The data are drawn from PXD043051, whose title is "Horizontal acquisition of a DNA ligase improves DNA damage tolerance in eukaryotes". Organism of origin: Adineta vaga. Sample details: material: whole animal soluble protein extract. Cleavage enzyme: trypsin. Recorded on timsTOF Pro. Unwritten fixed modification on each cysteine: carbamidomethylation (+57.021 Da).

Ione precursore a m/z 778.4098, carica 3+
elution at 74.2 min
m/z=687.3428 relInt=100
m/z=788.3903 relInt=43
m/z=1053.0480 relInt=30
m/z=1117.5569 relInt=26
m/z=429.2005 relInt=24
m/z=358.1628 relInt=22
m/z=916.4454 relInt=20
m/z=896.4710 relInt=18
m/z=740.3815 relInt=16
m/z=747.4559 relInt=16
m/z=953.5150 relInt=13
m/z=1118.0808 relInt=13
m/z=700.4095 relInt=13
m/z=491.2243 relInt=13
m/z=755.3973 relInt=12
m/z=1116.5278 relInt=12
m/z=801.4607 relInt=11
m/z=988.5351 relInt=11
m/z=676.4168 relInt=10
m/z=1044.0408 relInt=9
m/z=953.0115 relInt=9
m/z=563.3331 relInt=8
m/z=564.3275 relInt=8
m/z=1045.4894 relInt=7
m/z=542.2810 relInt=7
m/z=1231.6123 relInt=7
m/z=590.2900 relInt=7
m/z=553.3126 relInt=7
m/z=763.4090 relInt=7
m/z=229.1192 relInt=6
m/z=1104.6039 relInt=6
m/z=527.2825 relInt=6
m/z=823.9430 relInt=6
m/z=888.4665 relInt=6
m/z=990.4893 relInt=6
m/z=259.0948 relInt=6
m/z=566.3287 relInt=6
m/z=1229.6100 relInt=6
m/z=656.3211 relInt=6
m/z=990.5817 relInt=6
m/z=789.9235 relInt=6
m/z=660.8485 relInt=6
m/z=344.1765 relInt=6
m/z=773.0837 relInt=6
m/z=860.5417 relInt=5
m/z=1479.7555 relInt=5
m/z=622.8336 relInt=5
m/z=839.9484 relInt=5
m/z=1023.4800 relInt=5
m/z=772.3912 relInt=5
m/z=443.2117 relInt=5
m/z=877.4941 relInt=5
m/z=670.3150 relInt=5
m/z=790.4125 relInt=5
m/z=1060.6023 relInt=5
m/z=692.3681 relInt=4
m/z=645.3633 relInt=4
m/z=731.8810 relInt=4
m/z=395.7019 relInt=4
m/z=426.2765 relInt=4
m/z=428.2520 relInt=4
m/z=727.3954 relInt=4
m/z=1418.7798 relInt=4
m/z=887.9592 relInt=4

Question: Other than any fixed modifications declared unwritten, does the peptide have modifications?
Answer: No, none to report.

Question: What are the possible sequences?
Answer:
#1 VEEAINVVHLLAEKTPVNSDR (90%)

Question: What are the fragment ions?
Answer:
y6+ 687.3428
y7+ 788.3903
b4+ 429.2005
b3+ 358.1628
y4+ 491.2243
b7+ 755.3973
y18++ 988.5351
b5+ 542.2810
y5+ 590.2900
b2+ 229.1192
b10+ 1104.6039
b15++ 823.9430
y16-NH3++ isotope 888.4665
internal-EE 259.0948
b6+ 656.3211
y14++ 789.9235
y6++ 344.1765
internal-EEAI 443.2117
y6-NH3+ 670.3150
y13-NH3++ 731.8810
a7+ 727.3954
y16-NH3++ 887.9592